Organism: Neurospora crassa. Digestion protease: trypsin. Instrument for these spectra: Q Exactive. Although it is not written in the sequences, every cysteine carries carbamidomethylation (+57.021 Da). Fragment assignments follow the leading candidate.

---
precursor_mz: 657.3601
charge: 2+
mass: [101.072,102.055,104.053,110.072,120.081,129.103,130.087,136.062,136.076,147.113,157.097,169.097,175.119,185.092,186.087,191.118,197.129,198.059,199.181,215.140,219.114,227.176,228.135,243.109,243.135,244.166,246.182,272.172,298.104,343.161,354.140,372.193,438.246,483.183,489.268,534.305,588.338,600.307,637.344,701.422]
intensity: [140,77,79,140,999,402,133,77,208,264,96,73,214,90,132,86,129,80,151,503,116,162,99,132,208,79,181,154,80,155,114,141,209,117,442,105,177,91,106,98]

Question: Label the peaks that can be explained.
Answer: 147.113 = y1+ +K | 246.182 = y2+ +V | 588.338 = y6+ | 701.422 = y7+ +I | 186.087 = b2+ +QG | 243.109 = b3+ +G | 129.103 = y1-H2O+ | 130.087 = y1-NH3+ | 354.140 = b4-NH3+ | 483.183 = b5-NH3+ | 101.072 = a1+ | 228.135 = internal-IGG | 343.161 = internal-GGLD | 102.055 = imm E

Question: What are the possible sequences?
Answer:
1. QGGQELIGGLDVK [90%]